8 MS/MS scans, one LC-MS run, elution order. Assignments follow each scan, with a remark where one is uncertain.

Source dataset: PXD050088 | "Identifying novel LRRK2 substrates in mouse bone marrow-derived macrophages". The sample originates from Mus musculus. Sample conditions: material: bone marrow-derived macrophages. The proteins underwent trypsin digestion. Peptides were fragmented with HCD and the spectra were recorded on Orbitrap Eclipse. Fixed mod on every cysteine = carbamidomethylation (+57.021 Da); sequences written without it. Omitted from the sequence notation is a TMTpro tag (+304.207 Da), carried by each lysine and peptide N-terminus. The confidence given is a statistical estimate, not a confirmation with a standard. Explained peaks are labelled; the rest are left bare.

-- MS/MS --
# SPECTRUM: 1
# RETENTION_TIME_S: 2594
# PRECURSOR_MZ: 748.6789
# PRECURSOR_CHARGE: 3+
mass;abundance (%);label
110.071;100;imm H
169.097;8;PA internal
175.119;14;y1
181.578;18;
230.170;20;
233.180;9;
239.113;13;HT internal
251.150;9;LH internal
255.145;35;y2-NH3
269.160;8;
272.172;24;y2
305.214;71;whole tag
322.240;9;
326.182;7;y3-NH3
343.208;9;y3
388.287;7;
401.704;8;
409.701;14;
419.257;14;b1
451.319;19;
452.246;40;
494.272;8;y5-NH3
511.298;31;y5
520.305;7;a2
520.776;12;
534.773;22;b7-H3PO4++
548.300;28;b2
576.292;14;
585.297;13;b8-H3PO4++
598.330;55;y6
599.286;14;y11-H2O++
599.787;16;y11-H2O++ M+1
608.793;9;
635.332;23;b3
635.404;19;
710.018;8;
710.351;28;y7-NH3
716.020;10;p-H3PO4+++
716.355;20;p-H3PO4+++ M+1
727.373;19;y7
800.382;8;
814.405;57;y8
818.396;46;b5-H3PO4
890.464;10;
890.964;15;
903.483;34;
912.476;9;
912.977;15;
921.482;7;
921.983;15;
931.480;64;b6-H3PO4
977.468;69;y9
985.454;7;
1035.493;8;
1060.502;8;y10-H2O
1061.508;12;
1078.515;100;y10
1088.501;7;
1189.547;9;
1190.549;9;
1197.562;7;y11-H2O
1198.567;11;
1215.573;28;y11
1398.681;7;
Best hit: NESNS(ph)LHTYSESPAAPR [very likely]

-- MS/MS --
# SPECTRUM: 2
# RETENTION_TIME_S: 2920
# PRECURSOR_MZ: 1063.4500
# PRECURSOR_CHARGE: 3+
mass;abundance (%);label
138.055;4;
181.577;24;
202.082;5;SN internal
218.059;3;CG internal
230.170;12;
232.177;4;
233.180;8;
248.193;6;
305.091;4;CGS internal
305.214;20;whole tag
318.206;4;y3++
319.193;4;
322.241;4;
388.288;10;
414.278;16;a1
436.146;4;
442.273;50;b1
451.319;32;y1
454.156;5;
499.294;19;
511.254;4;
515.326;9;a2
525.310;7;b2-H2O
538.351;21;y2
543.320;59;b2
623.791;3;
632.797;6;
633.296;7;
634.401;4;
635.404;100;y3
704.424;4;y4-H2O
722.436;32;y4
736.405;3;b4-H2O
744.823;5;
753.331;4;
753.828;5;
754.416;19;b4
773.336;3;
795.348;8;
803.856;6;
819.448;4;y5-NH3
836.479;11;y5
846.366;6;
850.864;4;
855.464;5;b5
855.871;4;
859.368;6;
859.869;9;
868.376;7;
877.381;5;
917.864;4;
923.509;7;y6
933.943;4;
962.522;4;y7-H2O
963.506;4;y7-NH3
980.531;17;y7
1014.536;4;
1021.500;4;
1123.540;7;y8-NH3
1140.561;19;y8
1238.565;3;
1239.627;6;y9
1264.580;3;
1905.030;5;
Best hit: HTPNTS(ph)DNEGS(ph)DTEVCGSNSPSK [toss-up]; or HTPNTS(ph)DNEGSDT(ph)EVCGSNSPSK [long shot]; or HTPNTSDNEGS(ph)DT(ph)EVCGSNSPSK [long shot]
The peaks do not settle the modification site.

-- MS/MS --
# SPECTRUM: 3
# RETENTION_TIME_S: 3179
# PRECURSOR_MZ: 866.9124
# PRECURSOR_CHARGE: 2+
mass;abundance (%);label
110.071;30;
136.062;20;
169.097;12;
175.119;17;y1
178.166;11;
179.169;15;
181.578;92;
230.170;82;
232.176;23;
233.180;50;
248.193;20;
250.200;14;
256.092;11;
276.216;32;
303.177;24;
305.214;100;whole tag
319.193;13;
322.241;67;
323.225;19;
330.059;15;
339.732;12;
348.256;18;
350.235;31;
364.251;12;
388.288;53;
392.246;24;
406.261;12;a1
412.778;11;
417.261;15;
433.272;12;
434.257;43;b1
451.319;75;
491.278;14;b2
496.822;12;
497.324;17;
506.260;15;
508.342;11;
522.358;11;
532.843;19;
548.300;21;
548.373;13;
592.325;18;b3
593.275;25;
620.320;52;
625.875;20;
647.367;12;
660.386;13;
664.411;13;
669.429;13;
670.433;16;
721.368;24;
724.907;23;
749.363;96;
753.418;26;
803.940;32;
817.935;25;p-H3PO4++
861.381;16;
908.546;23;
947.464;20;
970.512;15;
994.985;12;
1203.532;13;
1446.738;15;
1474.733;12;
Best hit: EGTRS(ph)ADNTLER [likely]; or EGTRSADNT(ph)LER [long shot]
The peaks do not settle the modification site.

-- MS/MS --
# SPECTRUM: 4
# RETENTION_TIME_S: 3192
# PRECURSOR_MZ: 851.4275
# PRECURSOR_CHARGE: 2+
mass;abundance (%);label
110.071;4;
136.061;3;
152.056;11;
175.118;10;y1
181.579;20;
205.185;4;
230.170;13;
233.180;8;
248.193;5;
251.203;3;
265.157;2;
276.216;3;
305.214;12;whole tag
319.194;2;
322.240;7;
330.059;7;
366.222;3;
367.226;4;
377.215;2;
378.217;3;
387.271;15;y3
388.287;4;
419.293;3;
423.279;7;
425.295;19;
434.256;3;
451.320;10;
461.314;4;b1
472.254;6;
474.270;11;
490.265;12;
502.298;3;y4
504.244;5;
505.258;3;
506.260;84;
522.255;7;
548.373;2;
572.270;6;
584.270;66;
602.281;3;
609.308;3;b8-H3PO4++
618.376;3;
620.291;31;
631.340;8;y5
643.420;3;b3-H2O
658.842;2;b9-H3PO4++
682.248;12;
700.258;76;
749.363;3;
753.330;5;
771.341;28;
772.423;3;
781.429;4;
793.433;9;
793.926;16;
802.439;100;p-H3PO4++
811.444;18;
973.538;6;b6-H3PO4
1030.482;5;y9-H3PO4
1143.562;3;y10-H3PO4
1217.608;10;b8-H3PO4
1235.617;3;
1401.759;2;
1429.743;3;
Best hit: RLSQS(ph)DEDVIR [toss-up]; or RLS(ph)QSDEDVIR [long shot]
The peaks do not settle the modification site.

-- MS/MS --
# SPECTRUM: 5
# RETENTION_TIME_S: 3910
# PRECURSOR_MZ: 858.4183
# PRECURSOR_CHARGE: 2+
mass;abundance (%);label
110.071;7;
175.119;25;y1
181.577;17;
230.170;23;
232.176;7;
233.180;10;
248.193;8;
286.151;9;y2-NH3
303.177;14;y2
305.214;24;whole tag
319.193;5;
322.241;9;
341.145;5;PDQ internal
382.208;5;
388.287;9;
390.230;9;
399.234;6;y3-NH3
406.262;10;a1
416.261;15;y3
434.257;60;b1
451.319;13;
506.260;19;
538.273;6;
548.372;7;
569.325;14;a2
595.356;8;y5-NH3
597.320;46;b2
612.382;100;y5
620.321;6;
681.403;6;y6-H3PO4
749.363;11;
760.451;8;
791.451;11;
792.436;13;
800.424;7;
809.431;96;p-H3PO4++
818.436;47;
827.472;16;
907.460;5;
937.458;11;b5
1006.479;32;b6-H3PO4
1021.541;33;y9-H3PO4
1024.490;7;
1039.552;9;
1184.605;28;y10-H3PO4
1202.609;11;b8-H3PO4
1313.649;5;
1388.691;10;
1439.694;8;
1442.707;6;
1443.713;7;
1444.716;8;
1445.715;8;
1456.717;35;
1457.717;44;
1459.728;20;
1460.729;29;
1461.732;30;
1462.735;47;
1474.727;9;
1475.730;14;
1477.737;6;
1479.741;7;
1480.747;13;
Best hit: EYPDQS(ph)PVLQR [near certain]

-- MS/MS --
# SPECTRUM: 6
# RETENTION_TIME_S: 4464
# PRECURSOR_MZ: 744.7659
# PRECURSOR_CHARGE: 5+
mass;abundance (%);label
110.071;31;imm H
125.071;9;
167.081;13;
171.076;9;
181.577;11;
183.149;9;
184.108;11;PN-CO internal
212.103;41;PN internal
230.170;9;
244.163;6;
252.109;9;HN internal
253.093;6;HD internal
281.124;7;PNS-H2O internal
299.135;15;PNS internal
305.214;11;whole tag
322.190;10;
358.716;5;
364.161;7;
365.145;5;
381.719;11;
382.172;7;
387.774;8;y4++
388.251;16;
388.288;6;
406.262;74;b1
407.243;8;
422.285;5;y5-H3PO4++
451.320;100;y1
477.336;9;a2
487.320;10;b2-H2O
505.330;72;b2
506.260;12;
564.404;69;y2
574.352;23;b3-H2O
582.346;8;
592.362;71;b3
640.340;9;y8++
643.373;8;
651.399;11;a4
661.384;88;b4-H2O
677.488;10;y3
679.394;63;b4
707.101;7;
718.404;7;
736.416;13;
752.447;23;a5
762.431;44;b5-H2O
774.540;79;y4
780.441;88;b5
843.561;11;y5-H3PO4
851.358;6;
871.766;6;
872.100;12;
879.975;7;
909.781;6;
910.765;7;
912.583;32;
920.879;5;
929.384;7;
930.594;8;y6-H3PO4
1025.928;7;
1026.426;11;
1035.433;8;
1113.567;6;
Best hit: TVSSTPNSTAEEEAHDLTEHHNSS(ph)PLLK [very likely]

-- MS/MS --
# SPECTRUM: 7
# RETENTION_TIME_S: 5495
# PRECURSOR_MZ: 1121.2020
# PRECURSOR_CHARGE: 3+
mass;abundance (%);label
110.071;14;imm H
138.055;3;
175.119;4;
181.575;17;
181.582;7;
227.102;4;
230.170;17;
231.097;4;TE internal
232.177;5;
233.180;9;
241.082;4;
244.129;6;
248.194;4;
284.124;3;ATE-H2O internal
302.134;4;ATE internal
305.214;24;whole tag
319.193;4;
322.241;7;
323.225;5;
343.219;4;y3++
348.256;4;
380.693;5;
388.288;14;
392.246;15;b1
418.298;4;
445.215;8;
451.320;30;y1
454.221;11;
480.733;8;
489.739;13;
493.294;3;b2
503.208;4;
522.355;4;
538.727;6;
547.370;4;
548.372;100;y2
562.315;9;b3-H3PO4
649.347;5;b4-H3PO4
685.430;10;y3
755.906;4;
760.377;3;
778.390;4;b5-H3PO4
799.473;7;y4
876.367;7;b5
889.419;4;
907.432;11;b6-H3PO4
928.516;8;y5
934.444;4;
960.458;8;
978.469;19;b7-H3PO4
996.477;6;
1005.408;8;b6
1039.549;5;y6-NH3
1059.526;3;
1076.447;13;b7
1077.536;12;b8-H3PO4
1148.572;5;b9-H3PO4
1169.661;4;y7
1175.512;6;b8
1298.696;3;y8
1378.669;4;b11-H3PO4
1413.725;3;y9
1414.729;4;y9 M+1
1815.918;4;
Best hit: STS(ph)SEEAVATEAGGSSLDELQENHPK [likely]; or STSS(ph)EEAVATEAGGSSLDELQENHPK [long shot]
The peaks do not settle the modification site.

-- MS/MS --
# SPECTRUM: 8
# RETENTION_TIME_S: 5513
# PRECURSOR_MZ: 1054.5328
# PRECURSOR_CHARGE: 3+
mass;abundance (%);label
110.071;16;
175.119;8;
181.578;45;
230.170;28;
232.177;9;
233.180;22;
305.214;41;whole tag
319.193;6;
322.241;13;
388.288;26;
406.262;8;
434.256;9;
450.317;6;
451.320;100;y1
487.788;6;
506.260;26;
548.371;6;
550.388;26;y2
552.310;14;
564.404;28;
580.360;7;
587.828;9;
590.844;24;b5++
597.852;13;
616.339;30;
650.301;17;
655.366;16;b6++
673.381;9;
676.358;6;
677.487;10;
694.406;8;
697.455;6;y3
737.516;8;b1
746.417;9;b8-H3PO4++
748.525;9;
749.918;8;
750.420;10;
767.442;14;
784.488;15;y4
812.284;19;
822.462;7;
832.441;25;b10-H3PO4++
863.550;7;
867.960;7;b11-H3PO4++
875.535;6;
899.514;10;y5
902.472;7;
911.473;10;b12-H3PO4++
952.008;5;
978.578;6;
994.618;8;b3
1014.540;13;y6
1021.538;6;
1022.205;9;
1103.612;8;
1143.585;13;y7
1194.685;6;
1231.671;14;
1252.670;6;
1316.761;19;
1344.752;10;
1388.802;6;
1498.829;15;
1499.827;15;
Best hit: KQEADELS(ph)GDASVEDDSFVK [near certain]